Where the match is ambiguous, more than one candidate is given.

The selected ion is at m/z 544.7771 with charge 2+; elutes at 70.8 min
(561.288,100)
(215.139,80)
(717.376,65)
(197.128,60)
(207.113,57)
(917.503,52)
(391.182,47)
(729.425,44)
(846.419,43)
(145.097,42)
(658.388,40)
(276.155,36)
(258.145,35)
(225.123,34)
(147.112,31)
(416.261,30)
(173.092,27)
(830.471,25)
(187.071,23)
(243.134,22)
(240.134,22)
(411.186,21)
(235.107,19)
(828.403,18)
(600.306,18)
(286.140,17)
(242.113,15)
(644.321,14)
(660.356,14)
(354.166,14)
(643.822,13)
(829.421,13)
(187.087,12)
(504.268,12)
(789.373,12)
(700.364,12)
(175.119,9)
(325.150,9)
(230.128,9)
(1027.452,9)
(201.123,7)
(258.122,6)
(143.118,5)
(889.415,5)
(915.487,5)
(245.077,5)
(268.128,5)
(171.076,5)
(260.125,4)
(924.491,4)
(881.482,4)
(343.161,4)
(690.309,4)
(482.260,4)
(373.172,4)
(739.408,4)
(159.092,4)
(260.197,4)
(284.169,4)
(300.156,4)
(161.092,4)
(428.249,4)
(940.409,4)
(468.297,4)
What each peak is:
y1 +K	147.112
y2 +E	276.155
y3 +D	391.182
y4 +I	504.268
y5 +G	561.288
y6 +V	660.356
y7 +G	717.376
y8 +E	846.419
b2 +EL	243.134
y2-H2O	258.145
y3-H2O	373.172
y8-H2O	828.403
b2-H2O	225.123
b3-H2O	354.166
b4-H2O	411.186
a2	215.139
int(EG)	187.071
int(DE)	245.077
int(EGV-H2O)	268.128
int(EGV)	286.140
int(LEG)	300.156
int(EGVG)	343.161
Leading candidate: ELEGVGIDEK (high)
Mods: none; Mass error: -0.1 ppm; Intensity explained: 49%; Cleavages seen: 8 of 9; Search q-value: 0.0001; Measured neutral mass: 1087.540 Da; Residues the ladder does not order: E1-L2
Probable second peptide in the scan: TASTALEGIAR, 2+, precursor 545.30. Ions: b2 173.092, y1 175.119, b3 260.125, y4 416.261, y6 658.388, y7 729.425, y8 830.471, y9 917.503

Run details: Conditions of this sample: organism: Bdellovibrio bacteriovorus; material: cells; extract: whole cell extract; method: Q Exactive, HCD, 120 min gradient. The digesting enzyme was trypsin. MS2 fragmentation method: HCD.